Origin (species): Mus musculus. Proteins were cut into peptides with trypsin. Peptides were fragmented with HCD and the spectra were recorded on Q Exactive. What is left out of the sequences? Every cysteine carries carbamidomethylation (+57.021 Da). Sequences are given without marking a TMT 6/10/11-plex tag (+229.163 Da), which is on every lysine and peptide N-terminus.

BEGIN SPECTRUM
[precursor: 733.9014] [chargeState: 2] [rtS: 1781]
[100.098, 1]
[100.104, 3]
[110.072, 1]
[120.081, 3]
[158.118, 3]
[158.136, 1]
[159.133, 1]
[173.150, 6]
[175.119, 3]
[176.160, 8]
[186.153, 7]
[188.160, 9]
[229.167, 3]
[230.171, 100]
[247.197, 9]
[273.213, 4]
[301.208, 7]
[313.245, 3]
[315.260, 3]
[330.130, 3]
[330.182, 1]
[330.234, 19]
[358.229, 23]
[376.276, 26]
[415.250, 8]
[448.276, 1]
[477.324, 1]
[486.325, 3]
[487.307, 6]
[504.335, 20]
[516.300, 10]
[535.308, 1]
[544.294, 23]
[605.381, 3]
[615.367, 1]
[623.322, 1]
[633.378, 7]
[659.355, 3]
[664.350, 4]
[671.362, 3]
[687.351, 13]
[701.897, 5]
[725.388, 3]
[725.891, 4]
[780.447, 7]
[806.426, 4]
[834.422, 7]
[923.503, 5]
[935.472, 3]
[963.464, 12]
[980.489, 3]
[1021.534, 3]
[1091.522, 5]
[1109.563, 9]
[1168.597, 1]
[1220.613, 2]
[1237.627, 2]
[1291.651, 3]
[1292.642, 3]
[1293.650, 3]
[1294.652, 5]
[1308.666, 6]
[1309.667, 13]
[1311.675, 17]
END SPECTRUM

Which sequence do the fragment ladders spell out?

At charge 2+, a precursor m/z of 733.9014 gives a neutral mass of 1465.788 Da.

Series: y; read from: C-terminus; start: water plus a proton (19.018):
y1 376.276: +357.258 = K(+229.16)
y2 504.335: +128.059 = Q
y3 633.378: +129.043 = E
y4 780.447: +147.069 = F
y5 923.503: +143.056 = E(+14.02)
y 1109.563: +186.060 = possibly W, or A + D, or E + G
Last y ion to whole peptide (MH+): 357.23 = Q with the terminal +229.16

Beginning at a proton (1.007), read the b ions from the N-terminus:
b1 358.229: +357.222 = Q with the terminal +229.16
b2 415.250: +57.021 = G
b3 544.294: +129.044 = E
b4 687.351: +143.057 = E(+14.02)
b5 834.422: +147.071 = F
b6 963.464: +129.042 = E
b7 1091.522: +128.058 = Q
Last b -> MH+ - H2O (whole peptide): 357.26 = K(+229.16)

The peptide assignment is QGEE[+14.0157]FEQK, for which the calculated mass is 1465.782 Da.

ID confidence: 0.90
Ion assignments:
- 376.276: y1
- 504.335: y2
- 633.378: y3
- 780.447: y4
- 923.503: y5
- 1109.563: y7
- 358.229: b1
- 415.250: b2
- 544.294: b3
- 687.351: b4
- 834.422: b5
- 963.464: b6
- 1091.522: b7
- 486.325: y2-H2O
- 487.307: y2-NH3
- 615.367: y3-H2O
- 330.234: a1
- 516.300: a3
- 659.355: a4
- 806.426: a5
- 935.472: a6
- 725.388: prec-NH3 2+
- 330.130: internal-GEE[+14.0157]
- 120.081: F immonium
- 230.171: whole tag
- 725.891: prec-NH3 2+ isotope